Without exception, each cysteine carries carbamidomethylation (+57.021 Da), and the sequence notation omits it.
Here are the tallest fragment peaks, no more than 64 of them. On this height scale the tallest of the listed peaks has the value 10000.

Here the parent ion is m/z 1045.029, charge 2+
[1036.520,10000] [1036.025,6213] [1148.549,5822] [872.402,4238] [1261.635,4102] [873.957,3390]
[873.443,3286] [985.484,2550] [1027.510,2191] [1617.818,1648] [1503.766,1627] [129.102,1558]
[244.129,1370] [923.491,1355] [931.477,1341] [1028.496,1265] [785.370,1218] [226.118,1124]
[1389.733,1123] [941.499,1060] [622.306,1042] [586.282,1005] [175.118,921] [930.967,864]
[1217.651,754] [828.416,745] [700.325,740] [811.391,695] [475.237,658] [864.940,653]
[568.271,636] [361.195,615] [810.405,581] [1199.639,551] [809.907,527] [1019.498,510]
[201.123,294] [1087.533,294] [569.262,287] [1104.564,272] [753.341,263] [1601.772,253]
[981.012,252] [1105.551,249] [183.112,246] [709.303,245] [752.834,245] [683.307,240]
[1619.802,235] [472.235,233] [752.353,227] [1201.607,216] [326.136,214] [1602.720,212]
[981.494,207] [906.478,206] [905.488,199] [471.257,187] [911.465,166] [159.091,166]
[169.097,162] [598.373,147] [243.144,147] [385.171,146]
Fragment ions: {"y(1) +R": 175.118, "y(2) +W": 361.195, "y(3) +N": 475.237, "y(4) +F": 622.306, "y(5) +Y": 785.370, "y(6) +S": 872.402, "y(7) +L": 985.484, "y(8) +Y": 1148.549, "y(9) +L": 1261.635, "y(10) +K": 1389.733, "y(11) +N": 1503.766, "y(12) +N": 1617.818, "y(13)++ +K": 873.443, "y(14)++ +D": 930.967, "b(4)": 472.235, "b(5) +N": 586.282, "b(6) +N": 700.325, "b(7) +K": 828.416, "b(8) +L": 941.499, "b(8)++": 471.257, "b(9) +Y": 1104.564, "b(10) +L": 1217.651, "b(14)++": 864.940, "b(3)-H2O": 326.136, "b(5)-H2O": 568.271, "b(5)-NH3": 569.262, "b(6)-NH3": 683.307, "b(7)-H2O": 810.405, "b(7)-NH3": 811.391, "b(8)-H2O": 923.491, "b(9)-NH3": 1087.533, "b(10)-H2O": 1199.639, "a(2)": 201.123, "prec-H2O++": 1036.025, "prec-NH3++": 1036.520, "internal KN": 243.144, "internal DK": 244.129, "Imm-W": 159.091, "y(14)++ isotope": 931.477}
Top hit: EVDKNNKLYLSYFNWR
ID confidence: 0.99
Could also be: none found
Modified residues: none | Calculated monoisotopic mass: 2088.0429 Da | Share of listed intensity explained: 81% | Backbone bonds with an ion: 14 of 15 | Neutral mass: 2088.043 Da | Order taken from the database: E1-V2

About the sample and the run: The origin of the sample is Homo sapiens. For digestion, trypsin was used. These are HCD spectra.